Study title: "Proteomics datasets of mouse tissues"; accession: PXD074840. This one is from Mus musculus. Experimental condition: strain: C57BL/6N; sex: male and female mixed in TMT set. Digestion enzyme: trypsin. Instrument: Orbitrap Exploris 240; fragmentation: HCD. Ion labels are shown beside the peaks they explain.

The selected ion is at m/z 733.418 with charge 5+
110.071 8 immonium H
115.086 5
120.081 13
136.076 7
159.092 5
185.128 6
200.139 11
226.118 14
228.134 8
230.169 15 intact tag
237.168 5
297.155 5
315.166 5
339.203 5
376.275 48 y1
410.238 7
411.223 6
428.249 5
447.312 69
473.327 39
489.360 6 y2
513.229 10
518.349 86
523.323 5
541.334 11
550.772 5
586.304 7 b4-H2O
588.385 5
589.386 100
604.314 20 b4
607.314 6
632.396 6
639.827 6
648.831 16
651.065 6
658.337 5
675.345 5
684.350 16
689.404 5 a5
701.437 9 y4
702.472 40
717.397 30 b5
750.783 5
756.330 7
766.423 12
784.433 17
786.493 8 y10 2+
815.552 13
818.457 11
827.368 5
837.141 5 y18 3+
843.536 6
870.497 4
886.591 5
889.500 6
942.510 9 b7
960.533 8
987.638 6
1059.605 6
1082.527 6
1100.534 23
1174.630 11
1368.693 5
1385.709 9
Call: (tmt)-EASSLPQLVEMIADHQIETGLLK(tmt)PDLK(tmt) (probable, 90%)
Modifications: a TMT 6/10/11-plex tag on the N-terminus, a TMT 6/10/11-plex tag on K23 and a TMT 6/10/11-plex tag on K27; Elemental formula: C155[13C]12H279N36[15N]3O49S; Calculated mass: 3662.0573 Da; Intensity explained: 19%; Backbone bonds with an ion: 8 of 26; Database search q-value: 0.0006; Protein: Electrogenic sodium bicarbonate cotransporter 1 (Slc4a4, O88343); Location: 175-201; Species: Mus musculus; Precursor neutral mass: 3662.054 Da